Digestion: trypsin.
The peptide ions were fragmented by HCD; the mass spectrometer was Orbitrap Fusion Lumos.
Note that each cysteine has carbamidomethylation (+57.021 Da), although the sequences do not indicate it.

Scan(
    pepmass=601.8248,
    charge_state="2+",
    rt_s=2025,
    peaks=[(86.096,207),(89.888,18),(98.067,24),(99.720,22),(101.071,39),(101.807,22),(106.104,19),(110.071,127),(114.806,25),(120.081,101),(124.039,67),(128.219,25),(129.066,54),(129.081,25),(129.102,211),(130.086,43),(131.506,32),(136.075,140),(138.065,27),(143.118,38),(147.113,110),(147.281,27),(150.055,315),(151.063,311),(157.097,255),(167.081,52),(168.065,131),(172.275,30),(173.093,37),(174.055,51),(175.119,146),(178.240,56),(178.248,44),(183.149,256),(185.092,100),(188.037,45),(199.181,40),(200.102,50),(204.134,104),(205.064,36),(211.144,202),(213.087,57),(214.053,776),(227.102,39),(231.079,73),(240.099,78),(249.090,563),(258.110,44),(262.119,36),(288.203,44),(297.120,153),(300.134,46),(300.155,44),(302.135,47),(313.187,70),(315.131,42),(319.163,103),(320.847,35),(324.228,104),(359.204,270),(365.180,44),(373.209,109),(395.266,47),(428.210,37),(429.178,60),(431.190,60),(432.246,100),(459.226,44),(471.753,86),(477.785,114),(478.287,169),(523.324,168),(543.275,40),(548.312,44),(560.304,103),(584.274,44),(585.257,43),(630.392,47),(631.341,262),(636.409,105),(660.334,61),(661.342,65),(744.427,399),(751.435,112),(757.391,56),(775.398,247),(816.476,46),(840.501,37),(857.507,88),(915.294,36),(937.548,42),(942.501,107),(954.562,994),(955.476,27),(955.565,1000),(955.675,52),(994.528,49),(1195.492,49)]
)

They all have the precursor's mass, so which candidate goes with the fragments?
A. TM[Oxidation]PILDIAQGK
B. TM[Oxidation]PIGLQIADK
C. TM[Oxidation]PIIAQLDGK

C, that is, TM[Oxidation]PIIAQLDGK.

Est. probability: 99%
Assignments: imm(L/I) (86.096), imm(Q) (101.071), y1-H2O (129.102), y1-NH3 (130.086), y1 (147.113), b2-CH4SO (185.092), y2 (204.134), b2-H2O (231.079), b2 (249.090), y3-NH3 (302.135), internal-IAQ (313.187), y3 (319.163), internal-PII (324.228), internal-PIIA (395.266), y4 (432.246), b4 (459.226), y9²⁺ (477.785), internal-PIIAQ (523.324), y5-NH3 (543.275), y5 (560.304), y6 (631.341), internal-PIIAQL (636.409), y7 (744.427), y8 (857.507), y9 (954.562), y9 M+1 (955.565)